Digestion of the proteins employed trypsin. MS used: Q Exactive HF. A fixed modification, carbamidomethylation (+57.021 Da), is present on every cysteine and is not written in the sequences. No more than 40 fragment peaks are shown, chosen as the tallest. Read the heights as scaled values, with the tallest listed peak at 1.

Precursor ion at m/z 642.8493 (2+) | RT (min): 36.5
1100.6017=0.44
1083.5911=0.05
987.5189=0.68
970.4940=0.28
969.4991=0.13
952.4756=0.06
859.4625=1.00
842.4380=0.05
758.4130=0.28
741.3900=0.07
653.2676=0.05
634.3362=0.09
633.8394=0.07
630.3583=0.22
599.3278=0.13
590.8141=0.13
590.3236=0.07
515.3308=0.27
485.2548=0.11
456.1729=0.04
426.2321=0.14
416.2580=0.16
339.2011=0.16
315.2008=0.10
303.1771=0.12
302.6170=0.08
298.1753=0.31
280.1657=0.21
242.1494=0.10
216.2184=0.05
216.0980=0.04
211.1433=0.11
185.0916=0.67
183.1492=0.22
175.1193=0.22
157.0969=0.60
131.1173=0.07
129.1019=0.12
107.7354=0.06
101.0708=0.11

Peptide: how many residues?
Number of residues: 11.

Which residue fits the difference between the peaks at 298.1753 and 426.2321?
Observed 128.0568, residue mass 128.0586, matched to glutamine (Q).

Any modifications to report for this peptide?
None to report.

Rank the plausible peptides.
SPLQTQDVLQR
Match confidence: high, 99%

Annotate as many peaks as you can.
175.12 is y1; 303.18 is y2; 416.26 is y3; 515.33 is y4; 630.36 is y5; 758.41 is y6; 859.46 is y7; 987.52 is y8; 1100.60 is y9; 599.33 is y10++; 185.09 is b2; 298.18 is b3; 426.23 is b4; 741.39 is y6-NH3; 842.44 is y7-NH3; 969.50 is y8-H2O; 970.49 is y8-NH3; 485.25 is y8-H2O++; 590.32 is y10-H2O++; 590.81 is y10-NH3++; 280.17 is b3-H2O; 157.10 is a2; 633.84 is precursor-H2O++; 634.34 is precursor-NH3++; 183.15 is int PL-CO; 211.14 is int PL; 242.15 is int LQ; 339.20 is int PLQ; 101.07 is Q immonium